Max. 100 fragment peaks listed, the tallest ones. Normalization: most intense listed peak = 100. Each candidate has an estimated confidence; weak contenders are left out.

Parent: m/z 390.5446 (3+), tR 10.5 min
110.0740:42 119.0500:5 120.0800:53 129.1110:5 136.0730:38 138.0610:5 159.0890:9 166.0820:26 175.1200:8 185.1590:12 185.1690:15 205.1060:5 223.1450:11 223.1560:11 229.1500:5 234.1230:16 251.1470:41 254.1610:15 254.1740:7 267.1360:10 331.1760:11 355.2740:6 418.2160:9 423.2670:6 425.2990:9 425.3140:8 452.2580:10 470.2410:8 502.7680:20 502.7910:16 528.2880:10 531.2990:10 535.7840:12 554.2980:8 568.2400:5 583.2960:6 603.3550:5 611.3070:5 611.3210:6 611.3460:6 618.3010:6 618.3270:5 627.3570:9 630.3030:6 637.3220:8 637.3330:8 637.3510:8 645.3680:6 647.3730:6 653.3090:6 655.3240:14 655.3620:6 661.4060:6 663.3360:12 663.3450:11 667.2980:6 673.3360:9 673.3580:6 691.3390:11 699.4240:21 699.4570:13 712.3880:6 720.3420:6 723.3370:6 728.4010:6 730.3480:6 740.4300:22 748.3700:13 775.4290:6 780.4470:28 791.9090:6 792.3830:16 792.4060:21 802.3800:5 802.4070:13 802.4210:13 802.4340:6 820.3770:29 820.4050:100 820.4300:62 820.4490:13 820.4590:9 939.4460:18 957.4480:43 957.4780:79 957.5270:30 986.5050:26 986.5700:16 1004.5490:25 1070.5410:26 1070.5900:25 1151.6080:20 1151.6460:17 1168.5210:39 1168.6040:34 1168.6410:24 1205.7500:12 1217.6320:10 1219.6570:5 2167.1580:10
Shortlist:
#1 VLHPRHYTF, probability 0.99
Elemental formula: C56H80N16O12 | Calculated monoisotopic mass: 1168.6142 Da | Precursor error: -1.9 ppm | Cleavages seen: 8 of 8 | Protein match: Pleiotropic regulator 1 (PLRG1, O43660) | Taxon: Homo sapiens | Measured neutral mass: 1168.612 Da | Order taken from the database: none
Interpreted peaks:
820.4050 → y6
957.4780 → y7
120.0800 → F immonium
110.0740 → H immonium
136.0730 → Y immonium
986.5050 → b8-H2O
1070.5410 → y8
166.0820 → y1
1004.5490 → b8
740.4300 → b6
502.7680 → b8++
939.4460 → y7-H2O
185.1690 → a2
655.3240 → int. PRHYT
802.4070 → y6-H2O
535.7840 → y8++
267.1360 → y2
452.2580 → b7++
470.2410 → y7-H2O++
723.3370 → y5
129.1110 → R immonium
603.3550 → b5

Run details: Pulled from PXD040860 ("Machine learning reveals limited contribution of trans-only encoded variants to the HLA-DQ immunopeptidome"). Species sampled: Homo sapiens. Conditions of this sample: run type: fraction series; strain: IHW09031; material: HLA-homozygous B lymphoblastoid cells; medium: RPMI with 15% fetal bovine serum and sodium pyruvate; extract: HLA-DQ-bound peptides (SPVL3 antibody affinity eluate); fraction: RP-HPLC fraction 19. Which protease was used? None; the peptides were measured undigested. Mass spectrometer: TripleTOF 5600.